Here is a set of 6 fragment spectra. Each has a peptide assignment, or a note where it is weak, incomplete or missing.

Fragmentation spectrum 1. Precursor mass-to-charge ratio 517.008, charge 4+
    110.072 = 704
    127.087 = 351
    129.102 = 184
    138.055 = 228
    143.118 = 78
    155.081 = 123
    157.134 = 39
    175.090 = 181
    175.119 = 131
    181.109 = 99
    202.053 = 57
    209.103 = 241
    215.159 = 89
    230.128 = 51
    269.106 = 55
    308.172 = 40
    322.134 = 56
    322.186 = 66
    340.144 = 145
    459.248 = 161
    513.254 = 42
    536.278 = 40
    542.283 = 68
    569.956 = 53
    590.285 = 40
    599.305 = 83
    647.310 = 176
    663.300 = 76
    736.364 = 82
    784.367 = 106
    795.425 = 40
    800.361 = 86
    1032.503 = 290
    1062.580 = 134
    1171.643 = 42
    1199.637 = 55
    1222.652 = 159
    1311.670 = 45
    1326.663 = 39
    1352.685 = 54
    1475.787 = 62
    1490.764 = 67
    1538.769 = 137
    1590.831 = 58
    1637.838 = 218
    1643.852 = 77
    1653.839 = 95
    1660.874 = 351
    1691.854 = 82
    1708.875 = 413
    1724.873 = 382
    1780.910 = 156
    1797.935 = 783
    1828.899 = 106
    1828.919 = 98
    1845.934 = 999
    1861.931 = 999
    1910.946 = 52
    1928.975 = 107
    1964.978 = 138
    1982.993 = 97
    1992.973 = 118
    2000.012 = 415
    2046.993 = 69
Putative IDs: {"AMHAVIDRQKNHGM(ox)HFR isolated at M+1": "low", "AM(ox)HAVIDRQKNHGMHFR isolated at M+1": "very low", "AMHAVIDRQKNH(ox)GMHFR isolated at M+1": "very low"}
Peak assignments (top candidate):
    110.072 = 704 = Imm-H
    127.087 = 351 = ?
    129.102 = 184 = ?
    138.055 = 228 = ?
    143.118 = 78 = ?
    155.081 = 123 = ?
    157.134 = 39 = ?
    175.090 = 181 = a2
    175.119 = 131 = y1
    181.109 = 99 = ?
    202.053 = 57 = ?
    209.103 = 241 = ?
    215.159 = 89 = ?
    230.128 = 51 = y3^2
    269.106 = 55 = ?
    308.172 = 40 = int HAV
    322.134 = 56 = b3-H2O
    322.186 = 66 = y2
    340.144 = 145 = b3
    459.248 = 161 = y3
    513.254 = 42 = ?
    536.278 = 40 = ?
    542.283 = 68 = y4-CH4SO
    569.956 = 53 = ?
    590.285 = 40 = ?
    599.305 = 83 = y5-CH4SO
    647.310 = 176 = ?
    663.300 = 76 = y5
    736.364 = 82 = y6-CH4SO
    784.367 = 106 = ?
    795.425 = 40 = ?
    800.361 = 86 = y6
    1032.503 = 290 = p^2
    1062.580 = 134 = ?
    1171.643 = 42 = ?
    1199.637 = 55 = ?
    1222.652 = 159 = ?
    1311.670 = 45 = ?
    1326.663 = 39 = y10
    1352.685 = 54 = ?
    1475.787 = 62 = ?
    1490.764 = 67 = y12-CH4SO
    1538.769 = 137 = ?
    1590.831 = 58 = ?
    1637.838 = 218 = ?
    1643.852 = 77 = ?
    1653.839 = 95 = y13
    1660.874 = 351 = y14-CH4SO
    1691.854 = 82 = ?
    1708.875 = 413 = ?
    1724.873 = 382 = y14
    1780.910 = 156 = ?
    1797.935 = 783 = y15-CH4SO
    1828.899 = 106 = ?
    1828.919 = 98 = ?
    1845.934 = 999 = ?
    1861.931 = 999 = y15
    1910.946 = 52 = ?
    1928.975 = 107 = y16-CH4SO
    1964.978 = 138 = ?
    1982.993 = 97 = ?
    1992.973 = 118 = y16
    2000.012 = 415 = ?
    2046.993 = 69 = ?

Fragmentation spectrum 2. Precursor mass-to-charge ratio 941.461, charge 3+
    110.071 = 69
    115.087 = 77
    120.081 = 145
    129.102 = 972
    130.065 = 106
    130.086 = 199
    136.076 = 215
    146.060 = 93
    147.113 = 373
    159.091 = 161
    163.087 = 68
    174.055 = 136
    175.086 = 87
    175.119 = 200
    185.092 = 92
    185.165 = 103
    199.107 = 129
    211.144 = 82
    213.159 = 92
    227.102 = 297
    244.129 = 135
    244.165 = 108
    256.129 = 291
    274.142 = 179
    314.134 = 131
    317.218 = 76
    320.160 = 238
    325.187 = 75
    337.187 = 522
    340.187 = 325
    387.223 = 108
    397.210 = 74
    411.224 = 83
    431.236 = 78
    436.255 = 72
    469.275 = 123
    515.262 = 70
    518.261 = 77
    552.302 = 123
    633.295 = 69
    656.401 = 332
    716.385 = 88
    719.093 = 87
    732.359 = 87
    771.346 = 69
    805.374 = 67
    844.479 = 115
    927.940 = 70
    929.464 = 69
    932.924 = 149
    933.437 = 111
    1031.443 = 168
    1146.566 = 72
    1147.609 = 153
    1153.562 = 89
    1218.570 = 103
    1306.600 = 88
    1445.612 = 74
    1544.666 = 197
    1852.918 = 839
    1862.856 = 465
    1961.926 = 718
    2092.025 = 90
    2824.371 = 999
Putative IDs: {"SSVLMDVKPWDDETDMKKLEEAVR isolated at M+1": "high"}
Modified residues: none
Monoisotopic mass: 2820.3674 Da
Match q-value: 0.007
Source protein: Translation elongation factor EF1B beta/delta subunit guanine nucleotide exchange domain-containing protein (LOC100821681, I1GRG5)
Peak assignments:
    110.071 = 69 = ?
    115.087 = 77 = ?
    120.081 = 145 = ?
    129.102 = 972 = ?
    130.065 = 106 = ?
    130.086 = 199 = ?
    136.076 = 215 = ?
    146.060 = 93 = ?
    147.113 = 373 = ?
    159.091 = 161 = Imm-W
    163.087 = 68 = ?
    174.055 = 136 = ?
    175.086 = 87 = ?
    175.119 = 200 = y1
    185.092 = 92 = ?
    185.165 = 103 = ?
    199.107 = 129 = ?
    211.144 = 82 = ?
    213.159 = 92 = ?
    227.102 = 297 = ?
    244.129 = 135 = ?
    244.165 = 108 = ?
    256.129 = 291 = b3-H2O
    274.142 = 179 = b3
    314.134 = 131 = ?
    317.218 = 76 = ?
    320.160 = 238 = ?
    325.187 = 75 = ?
    337.187 = 522 = ?
    340.187 = 325 = ?
    387.223 = 108 = b4
    397.210 = 74 = ?
    411.224 = 83 = ?
    431.236 = 78 = ?
    436.255 = 72 = ?
    469.275 = 123 = ?
    515.262 = 70 = ?
    518.261 = 77 = b5
    552.302 = 123 = ?
    633.295 = 69 = b6
    656.401 = 332 = ?
    716.385 = 88 = y6
    719.093 = 87 = ?
    732.359 = 87 = b7
    771.346 = 69 = ?
    805.374 = 67 = ?
    844.479 = 115 = y7
    927.940 = 70 = ?
    929.464 = 69 = ?
    932.924 = 149 = y15^2
    933.437 = 111 = ?
    1031.443 = 168 = ?
    1146.566 = 72 = ?
    1147.609 = 153 = ?
    1153.562 = 89 = ?
    1218.570 = 103 = ?
    1306.600 = 88 = ?
    1445.612 = 74 = ?
    1544.666 = 197 = ?
    1852.918 = 839 = ?
    1862.856 = 465 = ?
    1961.926 = 718 = y16
    2092.025 = 90 = ?
    2824.371 = 999 = ?

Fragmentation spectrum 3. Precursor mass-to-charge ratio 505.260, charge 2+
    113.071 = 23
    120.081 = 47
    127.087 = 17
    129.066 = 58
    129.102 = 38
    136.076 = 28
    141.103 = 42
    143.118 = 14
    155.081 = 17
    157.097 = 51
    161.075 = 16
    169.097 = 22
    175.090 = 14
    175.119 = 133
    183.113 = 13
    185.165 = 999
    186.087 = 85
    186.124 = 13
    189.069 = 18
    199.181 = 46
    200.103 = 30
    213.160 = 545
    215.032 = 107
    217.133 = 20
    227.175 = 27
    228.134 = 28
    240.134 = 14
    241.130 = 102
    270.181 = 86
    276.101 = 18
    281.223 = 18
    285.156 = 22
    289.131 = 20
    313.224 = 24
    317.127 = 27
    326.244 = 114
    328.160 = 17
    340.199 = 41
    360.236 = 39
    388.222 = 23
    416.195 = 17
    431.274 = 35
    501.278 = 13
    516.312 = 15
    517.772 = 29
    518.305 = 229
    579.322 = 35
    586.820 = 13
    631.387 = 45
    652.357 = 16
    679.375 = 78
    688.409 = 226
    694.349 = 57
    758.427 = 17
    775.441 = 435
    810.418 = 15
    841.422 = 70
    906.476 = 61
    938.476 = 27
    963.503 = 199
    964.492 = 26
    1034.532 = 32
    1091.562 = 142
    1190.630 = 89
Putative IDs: {"GAAMYELVR": "moderate"}
Peak assignments:
    113.071 = 23 = ?
    120.081 = 47 = ?
    127.087 = 17 = ?
    129.066 = 58 = b2
    129.102 = 38 = ?
    136.076 = 28 = Imm-Y
    141.103 = 42 = ?
    143.118 = 14 = ?
    155.081 = 17 = ?
    157.097 = 51 = ?
    161.075 = 16 = ?
    169.097 = 22 = ?
    175.090 = 14 = ?
    175.119 = 133 = y1
    183.113 = 13 = ?
    185.165 = 999 = ?
    186.087 = 85 = ?
    186.124 = 13 = ?
    189.069 = 18 = ?
    199.181 = 46 = ?
    200.103 = 30 = b3
    213.160 = 545 = ?
    215.032 = 107 = ?
    217.133 = 20 = ?
    227.175 = 27 = ?
    228.134 = 28 = ?
    240.134 = 14 = ?
    241.130 = 102 = ?
    270.181 = 86 = ?
    276.101 = 18 = ?
    281.223 = 18 = ?
    285.156 = 22 = ?
    289.131 = 20 = ?
    313.224 = 24 = ?
    317.127 = 27 = ?
    326.244 = 114 = ?
    328.160 = 17 = ?
    340.199 = 41 = ?
    360.236 = 39 = ?
    388.222 = 23 = ?
    416.195 = 17 = ?
    431.274 = 35 = ?
    501.278 = 13 = ?
    516.312 = 15 = y4
    517.772 = 29 = ?
    518.305 = 229 = ?
    579.322 = 35 = ?
    586.820 = 13 = ?
    631.387 = 45 = ?
    652.357 = 16 = ?
    679.375 = 78 = y5
    688.409 = 226 = ?
    694.349 = 57 = ?
    758.427 = 17 = ?
    775.441 = 435 = ?
    810.418 = 15 = y6
    841.422 = 70 = ?
    906.476 = 61 = ?
    938.476 = 27 = ?
    963.503 = 199 = ?
    964.492 = 26 = ?
    1034.532 = 32 = ?
    1091.562 = 142 = ?
    1190.630 = 89 = ?

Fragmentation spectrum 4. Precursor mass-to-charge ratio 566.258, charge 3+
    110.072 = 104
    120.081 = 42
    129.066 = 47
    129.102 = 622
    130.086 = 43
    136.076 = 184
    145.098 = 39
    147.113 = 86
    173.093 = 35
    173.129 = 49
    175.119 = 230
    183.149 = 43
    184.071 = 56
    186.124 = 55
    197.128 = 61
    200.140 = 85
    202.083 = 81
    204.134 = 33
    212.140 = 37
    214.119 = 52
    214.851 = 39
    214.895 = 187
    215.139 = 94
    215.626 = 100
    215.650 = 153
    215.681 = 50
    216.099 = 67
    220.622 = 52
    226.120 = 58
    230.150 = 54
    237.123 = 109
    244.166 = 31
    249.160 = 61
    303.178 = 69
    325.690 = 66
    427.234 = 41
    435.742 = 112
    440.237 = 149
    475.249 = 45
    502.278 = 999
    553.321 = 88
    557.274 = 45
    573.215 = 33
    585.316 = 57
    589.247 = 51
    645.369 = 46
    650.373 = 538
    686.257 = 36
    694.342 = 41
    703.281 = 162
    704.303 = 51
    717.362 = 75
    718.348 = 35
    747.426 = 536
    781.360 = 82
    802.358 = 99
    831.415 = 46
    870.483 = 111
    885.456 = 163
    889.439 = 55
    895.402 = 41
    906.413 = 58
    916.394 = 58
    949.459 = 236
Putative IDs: {"TKDDENVNSQPFM(ox)R": "high"}
Modified residues: oxidation on M13
Monoisotopic mass: 1695.7522 Da
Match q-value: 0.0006
Cleavage: one end was not made by the enzyme
Peak assignments:
    110.072 = 104 = ?
    120.081 = 42 = Imm-F
    129.066 = 47 = ?
    129.102 = 622 = ?
    130.086 = 43 = ?
    136.076 = 184 = ?
    145.098 = 39 = ?
    147.113 = 86 = ?
    173.093 = 35 = b3^2
    173.129 = 49 = ?
    175.119 = 230 = y1
    183.149 = 43 = ?
    184.071 = 56 = ?
    186.124 = 55 = ?
    197.128 = 61 = ?
    200.140 = 85 = ?
    202.083 = 81 = ?
    204.134 = 33 = ?
    212.140 = 37 = b2-H2O
    214.119 = 52 = ?
    214.851 = 39 = ?
    214.895 = 187 = ?
    215.139 = 94 = ?
    215.626 = 100 = ?
    215.650 = 153 = ?
    215.681 = 50 = ?
    216.099 = 67 = ?
    220.622 = 52 = ?
    226.120 = 58 = ?
    230.150 = 54 = b2
    237.123 = 109 = ?
    244.166 = 31 = ?
    249.160 = 61 = ?
    303.178 = 69 = ?
    325.690 = 66 = ?
    427.234 = 41 = ?
    435.742 = 112 = ?
    440.237 = 149 = ?
    475.249 = 45 = ?
    502.278 = 999 = y4-CH4SO
    553.321 = 88 = ?
    557.274 = 45 = ?
    573.215 = 33 = ?
    585.316 = 57 = ?
    589.247 = 51 = b5
    645.369 = 46 = ?
    650.373 = 538 = ?
    686.257 = 36 = b6-NH3
    694.342 = 41 = y5
    703.281 = 162 = b6
    704.303 = 51 = ?
    717.362 = 75 = y6-CH4SO
    718.348 = 35 = ?
    747.426 = 536 = ?
    781.360 = 82 = y6
    802.358 = 99 = b7
    831.415 = 46 = y7-CH4SO
    870.483 = 111 = ?
    885.456 = 163 = ?
    889.439 = 55 = ?
    895.402 = 41 = y7
    906.413 = 58 = ?
    916.394 = 58 = b8
    949.459 = 236 = ?

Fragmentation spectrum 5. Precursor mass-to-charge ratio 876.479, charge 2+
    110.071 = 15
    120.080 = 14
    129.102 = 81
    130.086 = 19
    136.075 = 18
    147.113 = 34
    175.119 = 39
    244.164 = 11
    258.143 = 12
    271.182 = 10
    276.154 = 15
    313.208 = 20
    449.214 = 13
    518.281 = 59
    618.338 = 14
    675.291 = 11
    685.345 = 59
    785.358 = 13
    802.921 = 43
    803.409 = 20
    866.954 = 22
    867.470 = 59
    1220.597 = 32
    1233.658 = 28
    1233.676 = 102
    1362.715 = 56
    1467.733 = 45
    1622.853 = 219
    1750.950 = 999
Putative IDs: {"RRPYSVVLFDEIEK isolated at M+1": "high"}
Modified residues: none
Monoisotopic mass: 1749.9414 Da
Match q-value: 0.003
Peak assignments:
    110.071 = 15 = ?
    120.080 = 14 = Imm-F
    129.102 = 81 = y1-H2O
    130.086 = 19 = y1-NH3
    136.075 = 18 = Imm-Y
    147.113 = 34 = y1
    175.119 = 39 = ?
    244.164 = 11 = ?
    258.143 = 12 = y2-H2O
    271.182 = 10 = ?
    276.154 = 15 = y2
    313.208 = 20 = b2
    449.214 = 13 = ?
    518.281 = 59 = y4
    618.338 = 14 = ?
    675.291 = 11 = ?
    685.345 = 59 = ?
    785.358 = 13 = ?
    802.921 = 43 = b13^2
    803.409 = 20 = ?
    866.954 = 22 = ?
    867.470 = 59 = p-NH3^2
    1220.597 = 32 = ?
    1233.658 = 28 = ?
    1233.676 = 102 = b10
    1362.715 = 56 = b11
    1467.733 = 45 = ?
    1622.853 = 219 = ?
    1750.950 = 999 = p

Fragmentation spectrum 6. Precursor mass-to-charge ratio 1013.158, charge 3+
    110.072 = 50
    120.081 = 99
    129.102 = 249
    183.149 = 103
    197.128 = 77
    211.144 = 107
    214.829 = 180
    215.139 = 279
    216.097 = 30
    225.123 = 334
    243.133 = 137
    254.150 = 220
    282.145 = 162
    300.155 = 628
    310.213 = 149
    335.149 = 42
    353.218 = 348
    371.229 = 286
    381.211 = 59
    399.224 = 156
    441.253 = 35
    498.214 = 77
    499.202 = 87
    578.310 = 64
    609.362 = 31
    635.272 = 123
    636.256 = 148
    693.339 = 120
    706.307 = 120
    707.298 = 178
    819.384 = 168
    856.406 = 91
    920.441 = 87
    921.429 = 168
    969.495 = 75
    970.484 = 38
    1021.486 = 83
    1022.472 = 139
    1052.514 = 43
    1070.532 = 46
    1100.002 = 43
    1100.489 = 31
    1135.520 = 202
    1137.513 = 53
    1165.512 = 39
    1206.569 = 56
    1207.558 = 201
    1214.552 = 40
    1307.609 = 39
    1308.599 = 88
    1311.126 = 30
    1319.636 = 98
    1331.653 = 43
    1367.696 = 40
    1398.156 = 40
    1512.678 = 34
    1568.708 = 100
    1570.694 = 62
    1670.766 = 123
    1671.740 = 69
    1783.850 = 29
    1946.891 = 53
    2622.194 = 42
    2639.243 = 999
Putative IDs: {"ELGVPIVMHDYLTGGFTAN(deam)TTLAHYC(cam)R": "low"}
Peak assignments:
    110.072 = 50 = Imm-H
    120.081 = 99 = Imm-F
    129.102 = 249 = ?
    183.149 = 103 = int PI-CO
    197.128 = 77 = int VP
    211.144 = 107 = int PI
    214.829 = 180 = ?
    215.139 = 279 = a2
    216.097 = 30 = int TGG
    225.123 = 334 = b2-H2O
    243.133 = 137 = b2
    254.150 = 220 = int GVP
    282.145 = 162 = b3-H2O
    300.155 = 628 = b3
    310.213 = 149 = int VPI
    335.149 = 42 = y2
    353.218 = 348 = ?
    371.229 = 286 = a4
    381.211 = 59 = b4-H2O
    399.224 = 156 = b4
    441.253 = 35 = int PIVM
    498.214 = 77 = y3
    499.202 = 87 = ?
    578.310 = 64 = int PIVMH
    609.362 = 31 = b6
    635.272 = 123 = y4
    636.256 = 148 = ?
    693.339 = 120 = int PIVMHD
    706.307 = 120 = y5
    707.298 = 178 = ?
    819.384 = 168 = y6
    856.406 = 91 = ?
    920.441 = 87 = y7
    921.429 = 168 = ?
    969.495 = 75 = ?
    970.484 = 38 = ?
    1021.486 = 83 = y8
    1022.472 = 139 = y18-H2O^2
    1052.514 = 43 = ?
    1070.532 = 46 = ?
    1100.002 = 43 = y19^2
    1100.489 = 31 = ?
    1135.520 = 202 = ?
    1137.513 = 53 = ?
    1165.512 = 39 = y20^2
    1206.569 = 56 = ?
    1207.558 = 201 = y10
    1214.552 = 40 = ?
    1307.609 = 39 = ?
    1308.599 = 88 = y11
    1311.126 = 30 = y23-H2O^2
    1319.636 = 98 = ?
    1331.653 = 43 = ?
    1367.696 = 40 = b12
    1398.156 = 40 = y25^2
    1512.678 = 34 = y13
    1568.708 = 100 = ?
    1570.694 = 62 = ?
    1670.766 = 123 = y15
    1671.740 = 69 = ?
    1783.850 = 29 = y16
    1946.891 = 53 = y17
    2622.194 = 42 = y23-NH3
    2639.243 = 999 = y23

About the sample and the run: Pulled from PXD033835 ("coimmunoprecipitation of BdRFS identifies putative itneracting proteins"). In terms of species, the sample is from Brachypodium distachyon. The sample was digested using trypsin. The instrument in this experiment was Q Exactive HF. Peaks come from MaxQuant's processed lists, in which most multiply charged fragments are given as 1+.